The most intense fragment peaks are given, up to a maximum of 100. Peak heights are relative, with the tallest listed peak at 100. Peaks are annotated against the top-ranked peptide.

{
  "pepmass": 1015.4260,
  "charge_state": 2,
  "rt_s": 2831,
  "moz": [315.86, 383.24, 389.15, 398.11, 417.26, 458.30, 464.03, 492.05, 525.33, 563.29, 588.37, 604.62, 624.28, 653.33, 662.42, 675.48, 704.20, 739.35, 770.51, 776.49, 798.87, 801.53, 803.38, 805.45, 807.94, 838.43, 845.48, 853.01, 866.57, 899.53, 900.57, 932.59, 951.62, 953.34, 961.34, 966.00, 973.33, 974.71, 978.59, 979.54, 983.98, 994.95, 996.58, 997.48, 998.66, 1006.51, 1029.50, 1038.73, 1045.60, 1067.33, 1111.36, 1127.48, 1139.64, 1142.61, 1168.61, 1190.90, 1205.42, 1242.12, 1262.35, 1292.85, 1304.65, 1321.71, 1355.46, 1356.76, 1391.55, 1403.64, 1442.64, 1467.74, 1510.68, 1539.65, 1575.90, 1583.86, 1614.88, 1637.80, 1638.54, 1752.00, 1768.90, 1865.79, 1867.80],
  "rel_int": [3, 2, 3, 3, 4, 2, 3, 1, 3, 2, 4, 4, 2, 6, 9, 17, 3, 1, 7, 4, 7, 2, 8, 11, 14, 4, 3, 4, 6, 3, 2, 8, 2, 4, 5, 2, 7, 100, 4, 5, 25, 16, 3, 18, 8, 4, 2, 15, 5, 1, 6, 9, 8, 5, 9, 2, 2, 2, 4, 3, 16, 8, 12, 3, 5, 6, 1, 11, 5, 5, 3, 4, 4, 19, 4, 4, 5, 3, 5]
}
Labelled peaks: y5 (588.37) | y6 (675.48) | y9 (1038.73) | y11 (1304.65) | y12 (1467.74) | y13 (1614.88) | y13++ (807.94) | b5 (563.29) | b9 (1139.64) | b11 (1355.46) | b12 (1442.64) | b15 (1768.90) | b4-H2O (398.11) | b7-H2O (845.48) | b8-H2O (974.71) | b13-NH3 (1539.65) | b14-H2O (1637.80) | b16-H2O (1865.79) | p-H2O++ (1006.51)
Candidates, best first:
1) EGNDFYHEM[+15.9949]TDSNVLDK, probability 50%
2) EGNDFYHEM[+15.9949]TDSNVIDK, probability 50%
Precursor neutral mass: 2028.837 Da

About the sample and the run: The peptides result from digestion with trypsin. Precursors were fragmented using CID. MS2 resolution: low (0.5 m/z tolerance).